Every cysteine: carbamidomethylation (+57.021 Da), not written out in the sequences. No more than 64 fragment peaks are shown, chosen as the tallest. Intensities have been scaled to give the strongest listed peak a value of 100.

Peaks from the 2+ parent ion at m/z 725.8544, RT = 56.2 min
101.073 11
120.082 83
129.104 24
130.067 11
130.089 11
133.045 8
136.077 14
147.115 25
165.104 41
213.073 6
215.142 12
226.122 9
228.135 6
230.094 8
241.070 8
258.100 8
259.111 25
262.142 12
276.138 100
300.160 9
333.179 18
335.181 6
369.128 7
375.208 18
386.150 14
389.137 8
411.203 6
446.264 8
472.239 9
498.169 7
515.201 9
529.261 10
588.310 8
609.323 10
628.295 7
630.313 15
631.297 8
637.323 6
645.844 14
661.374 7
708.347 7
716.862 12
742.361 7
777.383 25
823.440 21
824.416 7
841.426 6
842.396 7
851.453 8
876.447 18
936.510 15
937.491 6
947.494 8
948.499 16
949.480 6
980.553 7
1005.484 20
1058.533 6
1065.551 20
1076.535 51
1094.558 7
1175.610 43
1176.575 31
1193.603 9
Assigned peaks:
1175.610  y10-H2O
1176.575  y10-NH3
147.115  y1
129.104  y1-H2O
823.440  y7
1065.551  y9
333.179  y3
936.510  y8
386.150  b3
645.844  y11^2+
136.077  immonium Y
262.142  y2
130.089  y1-NH3
101.073  immonium Q
609.323  y5
515.201  b4
300.160  int(IAD)
1193.603  y10
230.094  a2
133.045  a1
588.310  y10-H2O^2+
446.264  y4
369.128  b3-NH3
498.169  b4-NH3
637.323  y11-NH3^2+
Proposed sequence: CPQEIVDYIADK
Confidence in the match: 90%
Runners-up: n/a
Chemical formula: C63H99N15O22S
Calculated mass: 1449.6810 Da
Error: +9.1 ppm
Matched intensity: 37%
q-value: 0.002
Source protein: Acyl carrier protein, mitochondrial (NDUFAB1, O14561)
Organism: Homo sapiens
Neutral mass: 1449.694 Da
Cleavage: one end was not made by the enzyme

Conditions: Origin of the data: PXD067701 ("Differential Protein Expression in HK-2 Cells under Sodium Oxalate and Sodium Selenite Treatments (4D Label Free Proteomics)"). The sample material stems from Homo sapiens. The sample: strain: HK-2; material: cells; treatment: sodium oxalate. Digest: trypsin. MS instrument: Q Exactive | fragmentation: HCD.